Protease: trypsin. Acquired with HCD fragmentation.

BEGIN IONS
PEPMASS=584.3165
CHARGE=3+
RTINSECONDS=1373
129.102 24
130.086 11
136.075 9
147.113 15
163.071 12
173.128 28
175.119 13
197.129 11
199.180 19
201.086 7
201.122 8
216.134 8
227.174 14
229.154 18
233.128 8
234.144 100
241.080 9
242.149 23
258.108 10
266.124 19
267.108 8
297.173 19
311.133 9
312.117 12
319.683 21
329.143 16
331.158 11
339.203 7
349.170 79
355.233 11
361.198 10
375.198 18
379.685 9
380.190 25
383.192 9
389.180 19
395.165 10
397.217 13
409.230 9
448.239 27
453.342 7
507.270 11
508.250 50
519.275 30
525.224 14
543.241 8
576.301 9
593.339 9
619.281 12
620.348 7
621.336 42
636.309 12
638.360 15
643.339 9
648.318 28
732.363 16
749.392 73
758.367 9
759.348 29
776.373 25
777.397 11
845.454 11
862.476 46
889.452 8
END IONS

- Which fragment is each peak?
  m/z 147.11: y(1)
m/z 234.14: y(2)
m/z 349.17: y(3)
m/z 448.24: y(4)
m/z 519.28: y(5)
m/z 648.32: y(6)
m/z 776.37: y(7)
m/z 889.45: y(8)
m/z 380.19: b(3)
m/z 508.25: b(4)
m/z 621.34: b(5)
m/z 749.39: b(6)
m/z 375.20: b(6)^2
m/z 862.48: b(7)
m/z 129.10: y(1)-H2O
m/z 130.09: y(1)-NH3
m/z 216.13: y(2)-H2O
m/z 331.16: y(3)-H2O
m/z 758.37: y(7)-H2O
m/z 759.35: y(7)-NH3
m/z 379.69: y(7)-H2O^2
m/z 732.36: b(6)-NH3
m/z 845.45: b(7)-NH3
m/z 593.34: a(5)
m/z 199.18: int. LL-CO
m/z 201.09: int. EA
m/z 227.17: int. LL
m/z 242.15: int. QL
m/z 258.11: int. QE
m/z 266.12: int. HQ
m/z 267.11: int. EH
m/z 311.13: int. QEA-H2O
m/z 329.14: int. QEA
m/z 355.23: int. LQL
m/z 395.17: int. EHQ

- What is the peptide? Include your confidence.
  LEHQLQLLQEAVN(deam)SK (high)